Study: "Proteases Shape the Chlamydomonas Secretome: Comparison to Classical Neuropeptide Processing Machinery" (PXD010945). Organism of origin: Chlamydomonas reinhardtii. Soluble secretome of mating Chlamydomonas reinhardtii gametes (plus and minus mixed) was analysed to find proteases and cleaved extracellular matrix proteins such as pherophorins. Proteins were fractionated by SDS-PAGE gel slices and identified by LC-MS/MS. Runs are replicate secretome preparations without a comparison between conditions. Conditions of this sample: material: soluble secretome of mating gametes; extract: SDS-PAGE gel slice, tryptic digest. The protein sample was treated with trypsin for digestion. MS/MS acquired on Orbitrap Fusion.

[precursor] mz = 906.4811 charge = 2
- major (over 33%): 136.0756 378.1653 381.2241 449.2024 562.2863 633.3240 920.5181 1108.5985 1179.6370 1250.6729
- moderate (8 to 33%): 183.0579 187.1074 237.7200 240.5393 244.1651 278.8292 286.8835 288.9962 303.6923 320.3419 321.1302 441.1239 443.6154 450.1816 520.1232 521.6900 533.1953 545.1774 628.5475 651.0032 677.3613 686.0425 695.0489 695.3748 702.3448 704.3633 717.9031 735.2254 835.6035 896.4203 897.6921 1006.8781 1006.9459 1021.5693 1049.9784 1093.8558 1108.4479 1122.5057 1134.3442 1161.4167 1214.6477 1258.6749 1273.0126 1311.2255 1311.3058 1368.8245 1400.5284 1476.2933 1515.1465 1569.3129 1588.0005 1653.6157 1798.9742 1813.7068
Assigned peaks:
244.1651,y2
381.2241,y3
920.5181,y8
1021.5693,y9
1108.5985,y10
1179.6370,y11
1250.6729,y12
717.9031,y14^2
378.1653,b3
449.2024,b4
562.2863,b5
633.3240,b6
704.3633,b7
187.1074,a2
677.3613,internal-PVTLEH
136.0756,imm Y
Suggested sequence: DVYALAASTPVTLEHPK [very strong]
Mods: none
Elemental formula: C82H130N20O26
Error: +0.6 ppm
Share of listed intensity explained: 49%
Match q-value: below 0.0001
Taxon: Chlamydomonas reinhardtii
Measured neutral mass: 1810.948 Da
Residues whose order the peaks leave open: D1-Y3, P10-E14, P16-K17